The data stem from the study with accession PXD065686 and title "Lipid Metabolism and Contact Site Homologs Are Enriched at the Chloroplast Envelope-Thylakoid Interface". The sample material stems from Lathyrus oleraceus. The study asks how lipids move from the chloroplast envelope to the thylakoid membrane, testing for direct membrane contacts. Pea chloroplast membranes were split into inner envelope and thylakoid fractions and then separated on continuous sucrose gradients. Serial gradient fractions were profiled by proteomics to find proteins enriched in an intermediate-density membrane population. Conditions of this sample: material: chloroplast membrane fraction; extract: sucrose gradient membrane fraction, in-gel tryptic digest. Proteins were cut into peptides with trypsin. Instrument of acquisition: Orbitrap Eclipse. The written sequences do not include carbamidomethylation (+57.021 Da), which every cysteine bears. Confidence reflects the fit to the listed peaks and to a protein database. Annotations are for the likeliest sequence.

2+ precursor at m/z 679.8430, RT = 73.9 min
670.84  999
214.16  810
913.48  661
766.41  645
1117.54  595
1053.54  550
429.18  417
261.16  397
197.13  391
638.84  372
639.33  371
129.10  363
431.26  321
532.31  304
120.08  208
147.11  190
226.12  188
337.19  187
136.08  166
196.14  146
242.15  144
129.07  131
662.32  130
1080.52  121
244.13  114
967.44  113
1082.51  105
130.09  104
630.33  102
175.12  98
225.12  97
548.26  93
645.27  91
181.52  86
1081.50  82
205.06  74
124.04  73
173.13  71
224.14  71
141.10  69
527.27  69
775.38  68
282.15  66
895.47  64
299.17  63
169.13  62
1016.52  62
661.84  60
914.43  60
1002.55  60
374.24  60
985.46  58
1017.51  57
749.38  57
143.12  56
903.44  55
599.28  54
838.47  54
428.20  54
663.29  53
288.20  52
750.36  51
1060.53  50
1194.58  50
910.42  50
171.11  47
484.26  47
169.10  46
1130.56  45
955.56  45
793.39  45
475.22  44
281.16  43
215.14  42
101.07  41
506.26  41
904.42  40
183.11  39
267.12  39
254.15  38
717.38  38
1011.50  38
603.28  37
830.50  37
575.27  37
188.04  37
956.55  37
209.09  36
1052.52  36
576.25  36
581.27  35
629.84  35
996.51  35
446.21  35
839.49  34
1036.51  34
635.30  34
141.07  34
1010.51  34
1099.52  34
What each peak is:
ion	m/z
y1 +K	147.11
y2 +N	261.16
y3 +L	374.24
y4 +G	431.26
y5 +T	532.31
y7 +SF	766.41
y8 +F	913.48
y9 +M(+15.99)	1060.53
y10 +G	1117.54
b2 +QI	242.15
b3 +G	299.17
b4 +M(+15.99)	446.21
y1-H2O	129.10
y1-NH3	130.09
y2-NH3	244.13
y8-H2O	895.47
y9-CH4SO	996.51
y10-CH4SO	1053.54
b2-H2O	224.14
b2-NH3	225.12
b3-H2O	281.16
b3-NH3	282.15
b4-H2O	428.20
b4-NH3	429.18
b5-H2O	575.27
b5-NH3	576.25
b8-H2O	910.42
b9-H2O	967.44
b10-H2O	1080.52
b10-NH3	1081.50
a1	101.07
a2	214.16
parent-H2O^2	670.84
internal IG-CO	143.12
internal IG	171.11
internal GM(+15.99)	205.06
imm. F	120.08
b10-NH3 isotope	1082.51
Peptide: QIGM(+15.99)FSFTGLNK [99%]
Modifications: oxidation on M4
Theoretical neutral mass: 1357.6700 Da
Error: +1.0 ppm
Cleavages seen: 9 of 11
Organism: Pisum sativum
Measured neutral mass: 1357.671 Da
Stretches of unproven order: Q1-I2, S6-F7